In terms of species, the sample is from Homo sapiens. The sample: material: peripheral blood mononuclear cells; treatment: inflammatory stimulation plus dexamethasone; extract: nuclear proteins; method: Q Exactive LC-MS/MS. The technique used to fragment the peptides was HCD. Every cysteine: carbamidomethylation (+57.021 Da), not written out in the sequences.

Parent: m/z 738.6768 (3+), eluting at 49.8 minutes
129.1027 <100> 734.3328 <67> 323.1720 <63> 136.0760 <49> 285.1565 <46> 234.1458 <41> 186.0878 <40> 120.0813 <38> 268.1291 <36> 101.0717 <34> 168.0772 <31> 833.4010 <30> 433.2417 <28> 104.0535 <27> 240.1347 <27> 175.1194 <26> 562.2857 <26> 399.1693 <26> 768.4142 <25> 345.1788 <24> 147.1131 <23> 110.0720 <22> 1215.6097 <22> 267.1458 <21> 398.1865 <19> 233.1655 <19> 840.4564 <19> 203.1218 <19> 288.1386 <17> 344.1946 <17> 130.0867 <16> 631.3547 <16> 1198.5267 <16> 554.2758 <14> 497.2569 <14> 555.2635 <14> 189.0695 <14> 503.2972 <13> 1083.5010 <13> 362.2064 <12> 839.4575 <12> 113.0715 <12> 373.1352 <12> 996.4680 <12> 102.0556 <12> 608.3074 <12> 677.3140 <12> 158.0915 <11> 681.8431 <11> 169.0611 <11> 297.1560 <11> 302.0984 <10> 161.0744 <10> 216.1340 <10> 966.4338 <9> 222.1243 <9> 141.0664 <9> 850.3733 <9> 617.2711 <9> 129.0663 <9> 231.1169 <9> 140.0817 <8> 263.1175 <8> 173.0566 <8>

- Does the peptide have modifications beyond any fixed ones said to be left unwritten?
  No reportable modification.

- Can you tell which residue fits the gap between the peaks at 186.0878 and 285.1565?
  The gap is 99.0687, which matches valine (V), residue mass 99.0684.

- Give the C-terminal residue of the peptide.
  Lysine, symbol K.

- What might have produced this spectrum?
  1. QGVMVGMGQKDSYVGDEAQSK	99%

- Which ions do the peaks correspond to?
  * 147.1131 = y1
* 234.1458 = y2
* 362.2064 = y3
* 433.2417 = y4
* 562.2857 = y5
* 677.3140 = y6
* 734.3328 = y7
* 833.4010 = y8
* 996.4680 = y9
* 1083.5010 = y10
* 1198.5267 = y11
* 186.0878 = b2
* 285.1565 = b3
* 129.1027 = y1-H2O
* 130.0867 = y1-NH3
* 216.1340 = y2-H2O
* 344.1946 = y3-H2O
* 345.1788 = y3-NH3
* 168.0772 = b2-H2O
* 169.0611 = b2-NH3
* 267.1458 = b3-H2O
* 268.1291 = b3-NH3
* 398.1865 = b4-H2O
* 399.1693 = b4-NH3
* 497.2569 = b5-H2O
* 554.2758 = b6-H2O
* 555.2635 = b6-NH3
* 101.0717 = a1
* 158.0915 = a2
* 161.0744 = int GM-CO
* 173.0566 = int GD
* 189.0695 = int GM
* 203.1218 = int VM-CO
* 231.1169 = int VM
* 288.1386 = int GVM
* 302.0984 = int GDE
* 373.1352 = int GDEA
* 102.0556 = immonium E
* 104.0535 = immonium M
* 136.0760 = immonium Y

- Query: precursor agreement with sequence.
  -0.3 ppm, based on a calculated m/z of 738.6770.